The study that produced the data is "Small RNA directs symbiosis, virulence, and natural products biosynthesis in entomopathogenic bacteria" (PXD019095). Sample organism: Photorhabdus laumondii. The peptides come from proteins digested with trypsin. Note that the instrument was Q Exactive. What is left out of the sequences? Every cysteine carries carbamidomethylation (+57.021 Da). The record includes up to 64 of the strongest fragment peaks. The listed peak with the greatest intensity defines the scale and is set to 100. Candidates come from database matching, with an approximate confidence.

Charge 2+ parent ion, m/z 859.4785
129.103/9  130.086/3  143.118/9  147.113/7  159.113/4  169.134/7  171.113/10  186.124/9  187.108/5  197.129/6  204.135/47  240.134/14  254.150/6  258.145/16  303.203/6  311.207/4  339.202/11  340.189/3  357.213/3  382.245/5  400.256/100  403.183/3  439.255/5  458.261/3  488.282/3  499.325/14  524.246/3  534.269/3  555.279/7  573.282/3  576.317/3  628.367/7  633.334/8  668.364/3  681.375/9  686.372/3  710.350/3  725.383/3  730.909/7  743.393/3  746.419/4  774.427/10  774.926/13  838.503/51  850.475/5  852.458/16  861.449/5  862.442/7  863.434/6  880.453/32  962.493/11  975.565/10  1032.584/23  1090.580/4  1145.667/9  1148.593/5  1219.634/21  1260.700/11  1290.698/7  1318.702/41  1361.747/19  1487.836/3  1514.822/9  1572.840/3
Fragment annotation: y1 at 147.113, y2 at 204.135, y3 at 303.203, y4 at 400.256, y5 at 499.325, y6 at 628.367, y8 at 838.503, y9 at 975.565, y9 2+ at 488.282, y10 at 1032.584, y11 at 1145.667, y12 at 1260.700, y13 at 1361.747, y13 2+ at 681.375, y14 2+ at 730.909, y15 2+ at 774.427, b2 at 171.113, b3 at 258.145, b4 at 357.213, b5 at 458.261, b7 at 686.372, b8 at 743.393, b9 at 880.453, b11 at 1090.580, b12 at 1219.634, b13 at 1318.702, b15 at 1514.822, y1-H2O at 129.103, y1-NH3 at 130.086, y2-H2O at 186.124, y2-NH3 at 187.108, y4-H2O at 382.245, b3-H2O at 240.134, b4-H2O at 339.202, b6-H2O at 555.279, b7-H2O at 668.364, b8-H2O at 725.383, b9-H2O at 862.442, a2 at 143.118, a9 at 852.458, a13 at 1290.698, prec-H2O 2+ at 850.475, internal VP-CO at 169.134, internal VP at 197.129, internal PVG at 254.150, internal PIE at 340.189, internal SVTD at 403.183, internal PIEV at 439.255, y15 2+ M+1 at 774.926, b9-H2O M+1 at 863.434
Best hit: GLSVTDLGHPIEVPVGK - confident
PTMs: none
Chemical formula: C77H128N20O24
Monoisotopic mass: 1716.9410 Da
Precursor mass error: +0.8 ppm
Explained intensity: 91%
Bonds covered: 14 of 16
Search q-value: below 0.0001
From protein: ATP synthase subunit beta (atpD, Q7NA94)
Residues whose order the peaks leave open: G1-L2, P10-I11